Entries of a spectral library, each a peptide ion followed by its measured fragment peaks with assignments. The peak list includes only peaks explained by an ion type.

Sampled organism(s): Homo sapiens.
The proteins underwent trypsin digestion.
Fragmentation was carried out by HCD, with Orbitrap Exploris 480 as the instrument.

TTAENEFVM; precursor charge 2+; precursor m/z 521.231
120.081;100% [immonium F]
150.058;46% [y1]
203.102;3% [b2]
249.125;10% [y2]
256.129;5% [b3-H2O]
315.127;4% [internal-AEN]
373.137;4% [internal-ENE]
391.162;5% [internal-NEF]
403.185;4% [b4]
444.172;5% [internal-AENE]
517.225;4% [b5]
628.254;4% [b6-H2O]
646.267;11% [b6]
Reliability: 99%

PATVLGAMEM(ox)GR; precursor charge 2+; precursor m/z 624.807
141.102;47% [a2]
169.097;69% [b2]
173.128;56% [internal-TV-CO]
201.124;21% [internal-TV]
252.134;38% [b3-H2O]
270.145;79% [b3]
341.217;25% [a4]
351.206;39% [b4-H2O]
369.213;29% [b4]
379.181;8% [y3]
454.304;9% [a5]
482.300;11% [b5]
508.214;11% [y4]
575.263;11% [y5-CH4SO]
616.284;23% [prec-NH3++]
639.251;11% [y5]
703.319;100% [y7-CH4SO]
710.298;12% [y6]
767.315;92% [y7]
816.400;80% [y8-CH4SO]
880.401;58% [y8]
979.476;17% [y9]
1016.523;34% [y10-CH4SO]
1080.519;26% [y10]
1087.559;23% [y11-CH4SO]
1151.541;11% [y11]
Reliability: 90%
Other contenders: PATVLGAM(ox)EMGR, probability 5%